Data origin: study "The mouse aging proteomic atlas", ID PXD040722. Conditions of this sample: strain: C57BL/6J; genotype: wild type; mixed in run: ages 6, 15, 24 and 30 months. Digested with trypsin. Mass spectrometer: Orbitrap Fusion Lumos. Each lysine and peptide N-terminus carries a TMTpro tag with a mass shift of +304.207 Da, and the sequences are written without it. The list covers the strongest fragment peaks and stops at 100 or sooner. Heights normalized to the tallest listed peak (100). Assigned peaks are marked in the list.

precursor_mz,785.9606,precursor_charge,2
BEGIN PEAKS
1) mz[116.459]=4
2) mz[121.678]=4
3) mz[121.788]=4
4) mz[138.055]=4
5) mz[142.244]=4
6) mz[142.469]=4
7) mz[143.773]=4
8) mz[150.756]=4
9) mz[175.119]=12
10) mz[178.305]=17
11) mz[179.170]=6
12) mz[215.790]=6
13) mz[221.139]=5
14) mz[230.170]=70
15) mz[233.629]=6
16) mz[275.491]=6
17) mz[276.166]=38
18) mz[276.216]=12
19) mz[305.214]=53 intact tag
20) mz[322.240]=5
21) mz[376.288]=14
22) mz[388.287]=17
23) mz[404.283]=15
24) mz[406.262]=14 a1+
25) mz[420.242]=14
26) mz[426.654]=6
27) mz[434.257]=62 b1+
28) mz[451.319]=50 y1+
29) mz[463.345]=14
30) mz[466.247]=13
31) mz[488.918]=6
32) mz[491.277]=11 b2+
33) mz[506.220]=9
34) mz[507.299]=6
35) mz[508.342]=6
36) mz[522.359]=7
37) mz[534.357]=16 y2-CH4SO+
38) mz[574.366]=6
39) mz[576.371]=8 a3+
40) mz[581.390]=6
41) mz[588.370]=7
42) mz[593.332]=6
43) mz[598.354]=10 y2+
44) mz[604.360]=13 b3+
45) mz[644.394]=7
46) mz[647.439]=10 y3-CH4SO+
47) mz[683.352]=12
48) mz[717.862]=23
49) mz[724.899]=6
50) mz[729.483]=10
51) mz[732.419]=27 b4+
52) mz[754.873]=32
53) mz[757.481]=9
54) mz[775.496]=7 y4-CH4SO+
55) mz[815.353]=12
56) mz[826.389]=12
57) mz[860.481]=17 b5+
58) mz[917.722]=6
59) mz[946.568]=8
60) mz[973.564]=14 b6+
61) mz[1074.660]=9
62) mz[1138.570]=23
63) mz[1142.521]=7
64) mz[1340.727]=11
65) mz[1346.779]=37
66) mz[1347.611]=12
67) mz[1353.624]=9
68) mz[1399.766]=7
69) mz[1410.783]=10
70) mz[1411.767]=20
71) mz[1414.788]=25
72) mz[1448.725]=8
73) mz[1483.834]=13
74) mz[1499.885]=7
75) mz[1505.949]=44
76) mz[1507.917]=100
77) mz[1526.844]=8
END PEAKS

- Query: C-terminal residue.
  K = lysine.

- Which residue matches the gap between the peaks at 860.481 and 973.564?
  The interval measures 113.083 and matches leucine or isoleucine (L/I), residue mass 113.084.

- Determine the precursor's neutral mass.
  The neutral mass is 1569.907 Da, from (m/z − 1.00728) × 2.

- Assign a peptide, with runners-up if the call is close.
  EGLQQLM(+15.99)K
Estimated probability: 99%

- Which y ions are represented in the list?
  y1 and y2.

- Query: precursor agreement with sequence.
  Error +1.3 ppm vs. calculated m/z 785.9596.